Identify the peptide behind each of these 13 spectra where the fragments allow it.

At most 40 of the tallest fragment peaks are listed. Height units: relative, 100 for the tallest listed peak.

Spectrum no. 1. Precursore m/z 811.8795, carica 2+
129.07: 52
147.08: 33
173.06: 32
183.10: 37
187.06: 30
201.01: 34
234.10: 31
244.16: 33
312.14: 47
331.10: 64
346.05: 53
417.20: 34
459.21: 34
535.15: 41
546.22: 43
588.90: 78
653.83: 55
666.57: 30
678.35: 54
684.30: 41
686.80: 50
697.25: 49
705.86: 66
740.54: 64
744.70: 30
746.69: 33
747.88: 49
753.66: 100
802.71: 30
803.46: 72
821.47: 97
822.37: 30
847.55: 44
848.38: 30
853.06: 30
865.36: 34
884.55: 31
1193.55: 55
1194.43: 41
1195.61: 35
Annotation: none
Leading candidate: no peptide assigned

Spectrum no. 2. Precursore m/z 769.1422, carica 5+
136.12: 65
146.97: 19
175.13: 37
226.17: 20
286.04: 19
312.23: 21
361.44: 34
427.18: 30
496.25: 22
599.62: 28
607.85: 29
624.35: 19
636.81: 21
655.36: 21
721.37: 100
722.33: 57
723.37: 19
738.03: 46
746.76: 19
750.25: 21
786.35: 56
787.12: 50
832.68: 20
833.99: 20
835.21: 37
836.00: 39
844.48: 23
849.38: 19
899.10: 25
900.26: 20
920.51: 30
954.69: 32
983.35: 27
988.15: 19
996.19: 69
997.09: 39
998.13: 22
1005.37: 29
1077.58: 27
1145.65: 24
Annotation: none
Leading candidate: unknown

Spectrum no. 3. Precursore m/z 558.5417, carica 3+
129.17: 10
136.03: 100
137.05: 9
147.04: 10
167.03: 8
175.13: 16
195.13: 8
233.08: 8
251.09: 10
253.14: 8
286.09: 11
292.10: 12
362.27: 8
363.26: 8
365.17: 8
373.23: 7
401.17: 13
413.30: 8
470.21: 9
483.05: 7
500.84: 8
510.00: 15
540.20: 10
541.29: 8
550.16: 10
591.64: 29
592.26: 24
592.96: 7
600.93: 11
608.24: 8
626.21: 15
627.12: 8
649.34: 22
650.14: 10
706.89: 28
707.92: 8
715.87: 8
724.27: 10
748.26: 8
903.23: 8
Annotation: Imm-Y (136.03), y_1+ (175.13), a_2+ (251.09), y_2-H2O+ (286.09), y_8+++ (373.23), y_3+ (401.17), y_4-H3PO4+ (470.21), y_4-H2O+ or y_8-H2O++ (550.16), y_10-H3PO4++ (649.34), y_11-H3PO4++ (706.89), y_6-H3PO4+ (748.26)
Leading candidate: YDDYRDYDS[+79.9663]PER - confident, 99%
Calculated monoisotopic mass: 1672.6043 Da
Error: -0.6 ppm

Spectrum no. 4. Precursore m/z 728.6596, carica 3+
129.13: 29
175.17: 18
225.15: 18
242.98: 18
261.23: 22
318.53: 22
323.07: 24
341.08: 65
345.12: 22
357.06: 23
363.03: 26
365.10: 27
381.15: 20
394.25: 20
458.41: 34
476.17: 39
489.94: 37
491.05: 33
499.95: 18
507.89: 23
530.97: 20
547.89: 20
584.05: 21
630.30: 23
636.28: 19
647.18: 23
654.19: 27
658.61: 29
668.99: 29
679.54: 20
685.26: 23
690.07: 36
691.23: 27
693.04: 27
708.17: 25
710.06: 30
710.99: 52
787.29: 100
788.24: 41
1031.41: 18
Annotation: none
Leading candidate: unknown

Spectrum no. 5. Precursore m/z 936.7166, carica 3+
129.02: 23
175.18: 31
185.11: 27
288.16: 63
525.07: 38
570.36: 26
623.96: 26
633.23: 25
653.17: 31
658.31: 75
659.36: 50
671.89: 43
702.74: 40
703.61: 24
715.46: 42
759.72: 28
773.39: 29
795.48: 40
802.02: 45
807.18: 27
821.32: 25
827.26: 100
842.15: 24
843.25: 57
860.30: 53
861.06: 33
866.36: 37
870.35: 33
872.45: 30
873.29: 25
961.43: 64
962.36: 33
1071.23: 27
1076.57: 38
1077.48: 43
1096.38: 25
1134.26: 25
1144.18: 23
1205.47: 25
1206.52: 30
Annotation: none
Leading candidate: no peptide assigned

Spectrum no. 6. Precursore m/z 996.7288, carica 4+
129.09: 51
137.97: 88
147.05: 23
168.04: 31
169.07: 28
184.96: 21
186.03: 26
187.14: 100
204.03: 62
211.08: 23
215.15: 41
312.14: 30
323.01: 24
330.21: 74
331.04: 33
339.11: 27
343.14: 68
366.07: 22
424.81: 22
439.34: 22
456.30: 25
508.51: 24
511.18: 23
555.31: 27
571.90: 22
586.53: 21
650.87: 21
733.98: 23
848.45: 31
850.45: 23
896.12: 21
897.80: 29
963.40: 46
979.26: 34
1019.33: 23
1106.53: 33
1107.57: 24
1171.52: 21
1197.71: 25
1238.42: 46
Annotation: none
Leading candidate: unknown

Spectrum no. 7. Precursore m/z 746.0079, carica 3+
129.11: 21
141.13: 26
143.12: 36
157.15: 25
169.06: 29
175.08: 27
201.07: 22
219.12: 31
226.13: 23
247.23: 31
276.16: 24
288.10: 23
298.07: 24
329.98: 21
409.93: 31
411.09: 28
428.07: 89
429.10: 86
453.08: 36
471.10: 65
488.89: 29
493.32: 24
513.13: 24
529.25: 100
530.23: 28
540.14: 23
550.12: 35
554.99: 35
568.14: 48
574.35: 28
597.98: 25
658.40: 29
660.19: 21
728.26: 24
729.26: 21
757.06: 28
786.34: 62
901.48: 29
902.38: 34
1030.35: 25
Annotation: y_1-H2O+ (157.15), y_1+ (175.08), y_2+ (288.10), y_5+ (529.25), y_5+ isotope (530.23), b_11-H3PO4++ (554.99), b_10++ (568.14), y_6+ (658.40), y_8+ (786.34), y_9+ (901.48), y_10+ (1030.35)
Leading candidate: IKSENVEGT[+79.9663]PAEDGAEPGSLR - likely, 70%; IKS[+79.9663]ENVEGTPAEDGAEPGSLR - unlikely, 25%
Same sequence; the site is what is uncertain.

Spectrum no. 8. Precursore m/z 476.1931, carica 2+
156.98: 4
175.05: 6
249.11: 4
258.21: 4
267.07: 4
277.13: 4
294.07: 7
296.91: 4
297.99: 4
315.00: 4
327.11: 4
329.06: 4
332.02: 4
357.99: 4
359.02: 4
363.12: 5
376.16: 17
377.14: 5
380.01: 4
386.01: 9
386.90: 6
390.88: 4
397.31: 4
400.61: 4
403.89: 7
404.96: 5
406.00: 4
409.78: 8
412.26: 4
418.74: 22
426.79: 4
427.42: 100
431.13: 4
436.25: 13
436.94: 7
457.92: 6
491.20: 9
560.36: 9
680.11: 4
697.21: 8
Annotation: y_1+ (175.05), b_2-NH3+ (277.13), b_2+ (294.07), b_3-H3PO4+ (363.12), y_4+ (376.16), y_4+ isotope (377.14), precursor-H3PO4++ (427.42), y_5+ (491.20), y_6-H3PO4+ (560.36), y_7-H3PO4+ (697.21)
Leading candidate: RHS[+79.9663]DGGSR - confident, 99%
Calculated monoisotopic mass: 950.3720 Da
Error: -0.3 ppm

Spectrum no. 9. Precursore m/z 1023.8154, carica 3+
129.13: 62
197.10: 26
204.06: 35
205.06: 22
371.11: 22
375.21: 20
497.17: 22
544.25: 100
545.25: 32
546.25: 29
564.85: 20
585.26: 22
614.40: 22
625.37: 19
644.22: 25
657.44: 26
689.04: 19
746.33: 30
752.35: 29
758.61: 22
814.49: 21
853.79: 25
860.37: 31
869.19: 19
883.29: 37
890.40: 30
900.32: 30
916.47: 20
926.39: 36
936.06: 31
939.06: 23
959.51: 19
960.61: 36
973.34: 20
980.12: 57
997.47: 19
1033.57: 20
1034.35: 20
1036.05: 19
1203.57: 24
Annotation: none
Leading candidate: unassigned

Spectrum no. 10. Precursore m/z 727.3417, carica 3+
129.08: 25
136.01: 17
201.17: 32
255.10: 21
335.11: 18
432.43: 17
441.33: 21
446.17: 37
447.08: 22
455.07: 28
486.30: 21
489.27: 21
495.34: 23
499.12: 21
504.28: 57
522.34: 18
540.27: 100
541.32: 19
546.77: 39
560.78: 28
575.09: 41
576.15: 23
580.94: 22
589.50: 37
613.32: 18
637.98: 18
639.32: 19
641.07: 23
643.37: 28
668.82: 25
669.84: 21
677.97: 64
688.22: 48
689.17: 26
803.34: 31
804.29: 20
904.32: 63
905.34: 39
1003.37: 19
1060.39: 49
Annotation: Imm-Y (136.01), y_2-NH3+ (255.10), y_4+ (446.17), b_8-H3PO4++ (455.07), b_8++ (504.28), b_10-H3PO4++ (540.27), b_9++ (560.78), y_5+ (575.09), b_10++ (589.50), y_6+ (688.22), y_7+ or b_14++ (803.34), y_8+ (904.32), y_8+ isotope (905.34), y_9+ or b_18++ (1003.37), y_10+ (1060.39)
Leading candidate: YRHT[+79.9663]PTGNLGVTDLESSPR - likely, 80%; YRHTPT[+79.9663]GNLGVTDLESSPR - unlikely, 15%
Same sequence; the site is what is uncertain.

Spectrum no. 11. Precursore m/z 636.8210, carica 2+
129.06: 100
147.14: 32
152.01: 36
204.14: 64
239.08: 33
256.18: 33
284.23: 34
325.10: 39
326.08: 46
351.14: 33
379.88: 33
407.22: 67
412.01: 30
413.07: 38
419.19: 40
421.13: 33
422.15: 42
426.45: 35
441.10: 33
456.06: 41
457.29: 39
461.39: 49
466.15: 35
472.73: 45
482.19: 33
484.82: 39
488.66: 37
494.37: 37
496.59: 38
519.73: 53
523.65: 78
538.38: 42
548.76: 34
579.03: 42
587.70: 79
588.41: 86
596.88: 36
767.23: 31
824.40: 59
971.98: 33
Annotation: a_1+ or y_1-H2O+ (129.06), y_1+ (147.14), y_2+ (204.14), b_2+ (256.18), y_3+ (351.14), precursor-H3PO4++ (587.70), b_8-H3PO4+ (824.40)
Leading candidate: RVSLS[+79.9663]EIGFGK - probable, 85%; RVS[+79.9663]LSEIGFGK - unlikely, 15%
Same sequence; the site is what is uncertain.
Calculated monoisotopic mass: 1271.6275 Da
Error: -0.0 ppm

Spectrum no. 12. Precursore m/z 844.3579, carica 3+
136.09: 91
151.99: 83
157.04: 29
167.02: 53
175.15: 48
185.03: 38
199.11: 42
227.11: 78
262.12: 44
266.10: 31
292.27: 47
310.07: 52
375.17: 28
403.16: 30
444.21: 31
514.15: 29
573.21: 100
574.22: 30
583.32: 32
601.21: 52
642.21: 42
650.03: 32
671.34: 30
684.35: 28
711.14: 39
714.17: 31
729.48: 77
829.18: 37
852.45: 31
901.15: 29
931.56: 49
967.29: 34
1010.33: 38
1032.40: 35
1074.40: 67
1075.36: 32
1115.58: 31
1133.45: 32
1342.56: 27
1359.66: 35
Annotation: y_1-H2O+ (157.04), y_1+ (175.15), y_2+ (262.12), y_3+ (375.17), b_5+ (514.15), y_5+ (573.21), y_5+ isotope (574.22), b_6+ (601.21), b_7+ (714.17), y_13++ (729.48), b_8+ (829.18), y_17-NH3++ (901.15), y_10-H3PO4+ (1032.40), b_11+ (1074.40), b_11+ isotope (1075.36), y_11-H3PO4+ (1133.45), y_12-H2O+ (1342.56)
Leading candidate: HTGM[+15.9949]ASIDSSAPETTSDSS[+79.9663]PTLSR - likely, 80%; HTGM[+15.9949]ASIDSSAPETTSDS[+79.9663]SPTLSR - unlikely, 10%
Same sequence; the site is what is uncertain.

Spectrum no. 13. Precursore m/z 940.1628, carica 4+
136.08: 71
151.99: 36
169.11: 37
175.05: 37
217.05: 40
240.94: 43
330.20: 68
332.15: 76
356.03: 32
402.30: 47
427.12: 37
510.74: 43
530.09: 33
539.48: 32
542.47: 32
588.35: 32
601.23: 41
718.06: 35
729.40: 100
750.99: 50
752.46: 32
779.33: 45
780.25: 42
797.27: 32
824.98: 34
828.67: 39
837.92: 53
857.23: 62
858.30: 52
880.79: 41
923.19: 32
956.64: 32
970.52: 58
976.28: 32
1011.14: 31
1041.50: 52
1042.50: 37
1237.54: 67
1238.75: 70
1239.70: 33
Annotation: none
Leading candidate: unknown

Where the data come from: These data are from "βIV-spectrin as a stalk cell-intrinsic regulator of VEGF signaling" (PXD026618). Sample species: Mus musculus. Run on Orbitrap Fusion Lumos. Fragment masses are of low resolution, good to about 0.5 m/z.